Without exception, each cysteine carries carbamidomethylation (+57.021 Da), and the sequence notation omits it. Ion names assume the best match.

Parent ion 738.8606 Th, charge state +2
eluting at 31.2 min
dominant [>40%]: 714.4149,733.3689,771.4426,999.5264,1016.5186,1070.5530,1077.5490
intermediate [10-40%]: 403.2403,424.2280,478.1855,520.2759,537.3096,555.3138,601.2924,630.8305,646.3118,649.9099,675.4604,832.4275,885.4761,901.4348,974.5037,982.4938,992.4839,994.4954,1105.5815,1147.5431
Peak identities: 478.1855 b5, 714.4149 y6, 771.4426 y7, 885.4761 y8, 982.4938 y9-NH3, 999.5264 y9, 1070.5530 y10
Best hit: SGDFANNGPTLEVR - 90%
Modified residues: none
Matched intensity: 40%
Cleavages seen: 5 of 13
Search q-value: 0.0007
Observed mass: 1475.707 Da
Residues the ladder does not order: S1-F4, P9-R14

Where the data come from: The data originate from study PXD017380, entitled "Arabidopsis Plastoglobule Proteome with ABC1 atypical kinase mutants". In terms of species, the sample is from Arabidopsis thaliana. Sample conditions: strain: Col-0; time: 2.5 weeks growth; medium: soil, 16 hour photoperiod. Digest: trypsin. The spectra were recorded on Q Exactive.